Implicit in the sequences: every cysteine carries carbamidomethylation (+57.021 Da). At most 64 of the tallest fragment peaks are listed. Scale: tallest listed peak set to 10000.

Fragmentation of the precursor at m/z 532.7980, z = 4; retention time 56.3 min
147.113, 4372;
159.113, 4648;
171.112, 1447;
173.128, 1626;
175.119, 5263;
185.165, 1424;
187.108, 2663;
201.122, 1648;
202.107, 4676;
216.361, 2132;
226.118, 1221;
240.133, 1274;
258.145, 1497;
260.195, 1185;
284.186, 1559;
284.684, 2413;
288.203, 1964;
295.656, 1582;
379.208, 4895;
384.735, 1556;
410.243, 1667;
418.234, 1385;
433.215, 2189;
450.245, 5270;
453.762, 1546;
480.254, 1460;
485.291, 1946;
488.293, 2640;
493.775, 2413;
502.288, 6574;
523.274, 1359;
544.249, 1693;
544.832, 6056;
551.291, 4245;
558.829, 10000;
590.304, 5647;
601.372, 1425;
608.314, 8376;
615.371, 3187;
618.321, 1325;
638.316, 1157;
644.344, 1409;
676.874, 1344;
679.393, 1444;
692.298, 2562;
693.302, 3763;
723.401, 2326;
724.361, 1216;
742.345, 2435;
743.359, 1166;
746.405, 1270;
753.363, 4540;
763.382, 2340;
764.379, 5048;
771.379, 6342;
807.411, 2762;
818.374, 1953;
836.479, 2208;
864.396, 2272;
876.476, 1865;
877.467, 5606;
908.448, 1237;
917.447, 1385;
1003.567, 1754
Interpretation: SALHAKPQGLILQYGTAGFR (prob. 99%)
Elemental formula: C97H154N28O26
Monoisotopic mass: 2127.1589 Da
Error: +1.9 ppm
Bonds covered: 10 of 19
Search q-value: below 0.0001
Protein: Phosphoacetylglucosamine mutase (Pgm3, Q9CYR6)
Protein's organism: Mus musculus
Measured neutral mass: 2127.163 Da
Residues whose order the peaks leave open: S1-A5, K6-L10, G18-F19
Peak assignments:
mz,ion
171.112,GL internal
175.119,y1
226.118,PQ internal
295.656,y6-H2O^2+
379.208,y3
433.215,y4-NH3
450.245,y4
480.254,b5
493.775,b10-NH3^2+
502.288,b10^2+
551.291,y5
558.829,b11^2+
590.304,y6-H2O
608.314,y6
615.371,b12^2+
679.393,b13^2+
753.363,y7-H2O
771.379,y7
1003.567,b10

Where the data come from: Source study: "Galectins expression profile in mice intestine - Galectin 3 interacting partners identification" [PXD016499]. Sample: Mus musculus. Experimental condition: strain: C57BL/6; material: jejunum enterocytes. Enzyme used for proteolysis: trypsin. Which fragmentation method? HCD.